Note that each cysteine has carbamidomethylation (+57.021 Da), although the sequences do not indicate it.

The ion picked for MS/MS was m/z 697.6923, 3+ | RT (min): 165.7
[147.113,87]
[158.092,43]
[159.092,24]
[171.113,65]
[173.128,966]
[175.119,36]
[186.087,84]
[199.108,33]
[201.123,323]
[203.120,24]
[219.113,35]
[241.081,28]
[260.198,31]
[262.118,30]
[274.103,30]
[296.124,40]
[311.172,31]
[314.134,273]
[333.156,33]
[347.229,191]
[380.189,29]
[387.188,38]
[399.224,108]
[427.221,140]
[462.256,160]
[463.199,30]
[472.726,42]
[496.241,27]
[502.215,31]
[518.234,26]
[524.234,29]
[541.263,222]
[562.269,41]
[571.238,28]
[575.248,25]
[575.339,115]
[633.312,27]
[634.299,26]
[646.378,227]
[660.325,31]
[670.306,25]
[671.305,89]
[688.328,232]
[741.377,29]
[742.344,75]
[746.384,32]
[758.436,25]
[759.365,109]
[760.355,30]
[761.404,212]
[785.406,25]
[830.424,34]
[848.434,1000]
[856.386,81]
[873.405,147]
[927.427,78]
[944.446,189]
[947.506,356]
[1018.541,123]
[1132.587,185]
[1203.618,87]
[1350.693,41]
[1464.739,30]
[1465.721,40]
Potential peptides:
1. TVPTDINFANAVSDALDSLK (confidence 0.99)
Modified residues: none
Formula: C91H147N23O33
Theoretical neutral mass: 2090.0532 Da
Backbone bonds with an ion: 16 of 19
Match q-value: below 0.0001
Organism: Mus musculus
Observed mass: 2090.055 Da
Fragment assignments: 147.113 = y1+; 260.198 = y2+; 347.229 = y3+; 462.256 = y4+; 575.339 = y5+; 646.378 = y6+; 761.404 = y7+; 848.434 = y8+; 947.506 = y9+; 1018.541 = y10+; 1132.587 = y11+; 1203.618 = y12+; 1350.693 = y13+; 1464.739 = y14+; 201.123 = b2+; 399.224 = b4+; 741.377 = b7+; 830.424 = y8-H2O+; 496.241 = b5-H2O+; 173.128 = a2+; 158.092 = int(AN-CO); 171.113 = int(AV); 186.087 = int(AN); 199.108 = int(PT); 219.113 = int(FA); 262.118 = int(NF); 274.103 = int(SDA); 296.124 = int(PTD-H2O); 314.134 = int(PTD); 333.156 = int(NFA); 387.188 = int(SDAL); 427.221 = int(PTDI); 541.263 = int(PTDIN); 688.328 = int(PTDINF)

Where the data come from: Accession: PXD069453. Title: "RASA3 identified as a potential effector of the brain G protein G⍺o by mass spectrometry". This one is from Mus musculus. Recorded for this sample: material: whole brain lysate immunoprecipitate; treatment: anti-Gαo IP, GDP; dose: 100 µM nucleotide; extract: gel plug in-gel tryptic digest. Peptides were produced with trypsin as the protease. The peptide ions were fragmented by HCD; the mass spectrometer was Q Exactive Plus.